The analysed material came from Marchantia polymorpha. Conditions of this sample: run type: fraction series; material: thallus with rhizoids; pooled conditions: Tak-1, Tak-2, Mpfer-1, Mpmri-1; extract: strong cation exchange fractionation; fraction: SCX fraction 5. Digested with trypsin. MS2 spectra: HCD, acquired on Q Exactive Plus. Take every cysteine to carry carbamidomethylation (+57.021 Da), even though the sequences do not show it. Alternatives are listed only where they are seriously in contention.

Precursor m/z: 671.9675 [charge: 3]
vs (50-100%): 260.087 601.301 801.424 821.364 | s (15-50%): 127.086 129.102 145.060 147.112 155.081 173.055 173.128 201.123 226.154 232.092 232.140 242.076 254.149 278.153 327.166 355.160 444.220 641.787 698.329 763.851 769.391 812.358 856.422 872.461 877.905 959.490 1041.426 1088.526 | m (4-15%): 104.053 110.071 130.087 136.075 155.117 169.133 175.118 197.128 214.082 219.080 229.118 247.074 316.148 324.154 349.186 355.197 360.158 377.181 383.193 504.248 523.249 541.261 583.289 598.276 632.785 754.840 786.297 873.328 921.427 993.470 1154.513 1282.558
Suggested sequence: DGSIDMLSSDHSPAPPEMK
Match probability: 99%
Other contenders: none found
Modifications: none | Chemical formula: C83H132N22O32S2 | Calculated monoisotopic mass: 2012.8819 Da | Precursor error: -0.6 ppm | Matched intensity: 62% | Bonds covered: 13 of 18 | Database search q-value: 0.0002 | Order not fixed by the main ion series: D1-G2, S9-H11, P13-A14, P16-E17
Annotation: 147.112 (y(1)+), 278.153 (y(2)+), 504.248 (y(4)+), 601.301 (y(5)+), 769.391 (y(7)+), 856.422 (y(8)+), 598.276 (y(11)++), 1282.558 (y(12)+), 641.787 (y(12)++), 698.329 (y(13)++), 763.851 (y(14)++), 821.364 (y(15)++), 877.905 (y(16)++), 921.427 (y(17)++), 173.055 (b(2)+), 260.087 (b(3)+), 129.102 (y(1)-H2O+), 130.087 (y(1)-NH3+), 583.289 (y(5)-H2O+), 632.785 (y(12)-H2O++), 754.840 (y(14)-H2O++), 812.358 (y(15)-H2O++), 242.076 (b(3)-H2O+), 355.160 (b(4)-H2O+), 145.060 (a(2)+), 232.092 (a(3)+), 173.128 (int(SI-CO)), 201.123 (int(SI)), 219.080 (int(DM-CO)), 229.118 (int(ID)), 247.074 (int(DM)), 316.148 (int(SID)), 324.154 (int(PPE)), 360.158 (int(IDM)), 104.053 (M immonium), 110.071 (H immonium)